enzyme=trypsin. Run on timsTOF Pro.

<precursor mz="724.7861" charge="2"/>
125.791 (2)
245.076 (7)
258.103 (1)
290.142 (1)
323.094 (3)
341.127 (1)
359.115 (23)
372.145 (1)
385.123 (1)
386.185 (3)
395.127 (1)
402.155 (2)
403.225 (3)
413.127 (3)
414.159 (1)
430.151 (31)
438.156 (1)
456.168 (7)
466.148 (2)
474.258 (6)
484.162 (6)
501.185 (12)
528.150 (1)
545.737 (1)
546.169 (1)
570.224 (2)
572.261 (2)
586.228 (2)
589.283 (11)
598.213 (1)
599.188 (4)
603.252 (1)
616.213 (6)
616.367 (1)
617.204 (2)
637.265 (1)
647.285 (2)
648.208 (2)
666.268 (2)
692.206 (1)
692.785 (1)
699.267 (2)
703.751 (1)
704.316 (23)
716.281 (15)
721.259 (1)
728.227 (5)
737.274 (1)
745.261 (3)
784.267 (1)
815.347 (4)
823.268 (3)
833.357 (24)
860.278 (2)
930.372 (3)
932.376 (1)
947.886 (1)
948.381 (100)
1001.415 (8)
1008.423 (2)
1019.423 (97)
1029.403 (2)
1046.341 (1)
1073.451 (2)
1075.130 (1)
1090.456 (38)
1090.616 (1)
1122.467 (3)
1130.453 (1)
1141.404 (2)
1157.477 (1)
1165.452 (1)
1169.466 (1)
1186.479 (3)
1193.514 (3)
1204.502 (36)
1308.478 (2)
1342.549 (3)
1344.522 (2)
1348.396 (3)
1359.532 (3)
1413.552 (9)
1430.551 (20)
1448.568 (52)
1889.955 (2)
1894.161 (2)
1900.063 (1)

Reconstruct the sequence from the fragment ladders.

With a charge of 2+, the precursor at m/z 724.7861 amounts to 1447.558 Da as a neutral molecule.

Reading the y ions from the C-terminus, with water plus a proton (19.018) as the start:
y2 290.142: +271.124 = tentatively D + R, order unknown
y3 403.225: +113.083 = L/I
y4 474.258: +71.033 = A
y5 589.283: +115.025 = D
y6 704.316: +115.033 = D
y7 833.357: +129.041 = E
y8 948.381: +115.024 = D
y9 1019.423: +71.042 = A
y10 1090.456: +71.033 = A
y11 1204.502: +114.046 = N
Spacing between the final y ion and MH+: 244.06 = tentatively D + E, order unknown

The b series goes from the N-terminus, and its starting value is a proton (1.007):
b2 245.076: +244.069 = tentatively D + E, or M(+15.99) + P, order unknown
b3 359.115: +114.039 = N
b4 430.151: +71.036 = A
b5 501.185: +71.034 = A
b6 616.213: +115.028 = D
b7 745.261: +129.048 = E
b8 860.278: +115.017 = D
b 1046.341: +186.063 = tentatively W, or A + D, or E + G, order unknown
How far from the last b ion to MH+ minus water? 384.21 = a gap (residues unknown)

These singly charged ions give only part of the sequence: [244.069 Da]NAADEDDAL[271.124 Da]. L stands for leucine or isoleucine, which have the same mass.

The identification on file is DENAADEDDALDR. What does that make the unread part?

- DE: calculated 244.070, observed 244.069
- DR: calculated 271.128, observed 271.124
Total: 1447.570 Da calculated, 1447.558 Da from the precursor.

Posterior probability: 0.99
Fragment annotation: {"948.381": "y(8)", "1019.423": "y(9)", "1448.568": "p", "1090.456": "y(10)", "1204.502": "y(11)", "430.151": "b(4)", "833.357": "y(7)", "359.115": "b(3)", "704.316": "y(6)", "716.281": "p-NH3++", "501.185": "b(5)", "589.283": "y(5)", "1001.415": "y(9)-H2O", "245.076": "b(2)", "484.162": "b(5)-NH3", "616.213": "b(6)", "474.258": "y(4)", "728.227": "b(7)-NH3", "599.188": "b(6)-NH3", "815.347": "y(7)-H2O", "930.372": "y(8)-H2O", "745.261": "b(7)", "403.225": "y(3)", "1186.479": "y(11)-H2O", "413.127": "b(4)-NH3", "572.261": "y(5)-NH3", "402.155": "a(4)", "1073.451": "y(10)-NH3", "1141.404": "b(11)-H2O", "860.278": "b(8)", "290.142": "y(2)", "545.737": "y(10)++", "598.213": "b(6)-H2O", "1046.341": "b(10)", "258.103": "internal-AAD", "372.145": "internal-NAAD"}